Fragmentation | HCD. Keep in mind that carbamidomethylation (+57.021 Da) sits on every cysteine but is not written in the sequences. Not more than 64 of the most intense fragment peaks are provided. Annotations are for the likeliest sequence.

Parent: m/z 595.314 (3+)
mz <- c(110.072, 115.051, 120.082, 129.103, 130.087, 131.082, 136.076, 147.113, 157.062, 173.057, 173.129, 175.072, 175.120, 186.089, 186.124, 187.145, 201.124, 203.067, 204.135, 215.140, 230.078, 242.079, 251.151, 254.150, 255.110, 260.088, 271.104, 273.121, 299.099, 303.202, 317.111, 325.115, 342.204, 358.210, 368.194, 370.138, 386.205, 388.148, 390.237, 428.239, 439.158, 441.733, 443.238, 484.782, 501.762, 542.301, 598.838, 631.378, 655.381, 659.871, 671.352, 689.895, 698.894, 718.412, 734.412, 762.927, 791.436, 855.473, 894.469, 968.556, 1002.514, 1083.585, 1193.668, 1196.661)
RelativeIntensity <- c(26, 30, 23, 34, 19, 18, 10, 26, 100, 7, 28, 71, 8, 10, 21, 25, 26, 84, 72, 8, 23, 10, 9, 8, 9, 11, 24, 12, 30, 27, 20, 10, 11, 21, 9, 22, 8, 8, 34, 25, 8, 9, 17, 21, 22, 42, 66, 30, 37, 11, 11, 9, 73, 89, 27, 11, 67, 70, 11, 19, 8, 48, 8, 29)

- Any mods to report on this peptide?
  None to report.

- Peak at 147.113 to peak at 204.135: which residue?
  The gap equals 57.022 and corresponds to glycine (G), which has a residue mass of 57.021.

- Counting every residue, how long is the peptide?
  The peptide has 19 residues.

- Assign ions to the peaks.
  147.113 (y1 +K) | 204.135 (y2 +G) | 303.202 (y3 +V) | 390.237 (y4 +S) | 631.378 (y7 +GAL) | 718.412 (y8 +S) | 855.473 (y9 +H) | 428.239 (y9++) | 968.556 (y10 +L) | 484.782 (y10++) | 1083.585 (y11 +D) | 542.301 (y11++) | 1196.661 (y12 +L) | 598.838 (y12++) | 655.381 (y13++ +I) | 698.894 (y14++ +S) | 734.412 (y15++ +A) | 762.927 (y16++ +G) | 791.436 (y17++ +G) | 203.067 (b2 +SD) | 260.088 (b3 +G) | 317.111 (b4 +G) | 388.148 (b5 +A) | 129.103 (y1-H2O) | 130.087 (y1-NH3) | 186.124 (y2-H2O) | 689.895 (y14-H2O++) | 242.079 (b3-H2O) | 299.099 (b4-H2O) | 370.138 (b5-H2O) | 175.072 (a2) | 115.051 (internal GG) | 173.057 (internal DG) | 173.129 (internal SI-CO) | 186.089 (internal GGA) | 201.124 (internal SI) | 230.078 (internal DGG) | 251.151 (internal LH) | 273.121 (internal GGAS) | 342.204 (internal ILD) | 110.072 (immonium H)

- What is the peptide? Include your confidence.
  SDGGASILDLHSGALSVGK, 99%